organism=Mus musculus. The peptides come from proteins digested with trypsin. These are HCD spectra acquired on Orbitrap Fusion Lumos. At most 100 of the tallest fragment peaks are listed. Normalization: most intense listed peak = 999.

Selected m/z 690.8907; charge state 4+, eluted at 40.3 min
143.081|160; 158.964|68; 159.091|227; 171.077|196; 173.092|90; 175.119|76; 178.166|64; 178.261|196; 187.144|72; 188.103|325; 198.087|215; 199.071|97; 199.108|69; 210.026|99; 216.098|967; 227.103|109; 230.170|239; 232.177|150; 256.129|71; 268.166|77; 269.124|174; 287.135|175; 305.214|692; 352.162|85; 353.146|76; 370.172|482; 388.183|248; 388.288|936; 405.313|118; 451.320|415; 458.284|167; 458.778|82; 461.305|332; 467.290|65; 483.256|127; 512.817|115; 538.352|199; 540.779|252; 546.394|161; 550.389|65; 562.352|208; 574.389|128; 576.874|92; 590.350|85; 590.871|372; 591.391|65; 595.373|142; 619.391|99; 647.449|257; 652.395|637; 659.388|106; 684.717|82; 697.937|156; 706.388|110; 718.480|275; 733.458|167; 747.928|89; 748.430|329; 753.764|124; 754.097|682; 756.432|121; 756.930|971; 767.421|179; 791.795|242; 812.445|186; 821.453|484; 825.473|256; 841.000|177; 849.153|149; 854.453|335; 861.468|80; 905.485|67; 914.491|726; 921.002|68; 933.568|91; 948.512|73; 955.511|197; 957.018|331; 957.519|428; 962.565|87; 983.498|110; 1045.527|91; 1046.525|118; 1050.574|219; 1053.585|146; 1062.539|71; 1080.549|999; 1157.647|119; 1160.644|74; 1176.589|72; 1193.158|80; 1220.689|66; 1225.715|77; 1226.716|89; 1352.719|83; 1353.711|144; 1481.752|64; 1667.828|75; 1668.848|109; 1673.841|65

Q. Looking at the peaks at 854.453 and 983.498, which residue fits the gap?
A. The match is glutamate (E): gap 129.045, residue mass 129.043.

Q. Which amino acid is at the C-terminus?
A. The residue is lysine (K).

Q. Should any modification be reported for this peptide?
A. Yes, this peptide carries a TMTpro tag on K6, a TMTpro tag on K9 and a TMTpro tag on K17.

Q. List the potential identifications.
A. NTATIK[+304.2071]WEK[+304.2071]PESDGGSK[+304.2071]
Conf.: 0.99

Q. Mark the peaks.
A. [(1080.549, "y8+"), (756.930, "y9++"), (216.098, "b2+"), (914.491, "y11++"), (305.214, "cleaved tag"), (754.097, "y12+++"), (652.395, "y4+"), (821.453, "y10++"), (370.172, "b4-H2O+"), (451.320, "y1+"), (854.453, "y6+"), (748.430, "int(K[+304.2071]WE)"), (188.103, "a2+"), (718.480, "int(ATIK[+304.2071])"), (825.473, "y14+++"), (540.779, "y8++"), (388.183, "b4+"), (791.795, "y13+++"), (159.091, "W immonium"), (198.087, "b2-H2O+"), (562.352, "int(EK[+304.2071])"), (538.352, "y2+"), (812.445, "y10-H2O++"), (767.421, "y5+"), (841.000, "b9++"), (287.135, "b3+"), (269.124, "b3-H2O+"), (458.284, "b6-H2O++"), (546.394, "int(IK[+304.2071])"), (849.153, "y15+++"), (595.373, "y3+"), (483.256, "b5-H2O+"), (983.498, "y7+"), (227.103, "int(PE)"), (619.391, "int(K[+304.2071]W)"), (199.071, "b2-NH3+"), (933.568, "b6+"), (173.092, "int(TA)"), (747.928, "y9-H2O++"), (458.778, "b6-NH3++"), (1062.539, "y8-H2O+"), (199.108, "int(PE-CO)"), (905.485, "y11-H2O++"), (591.391, "int(K[+304.2071]W-CO)"), (467.290, "b6++")]

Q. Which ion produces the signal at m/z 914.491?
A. For m/z 914.491, the assignment is y11++: the last 11 residues (WEKPESDGGSK), charge 2+.

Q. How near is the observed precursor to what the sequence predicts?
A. Referenced to the computed m/z of 690.8892, the error is +2.2 ppm.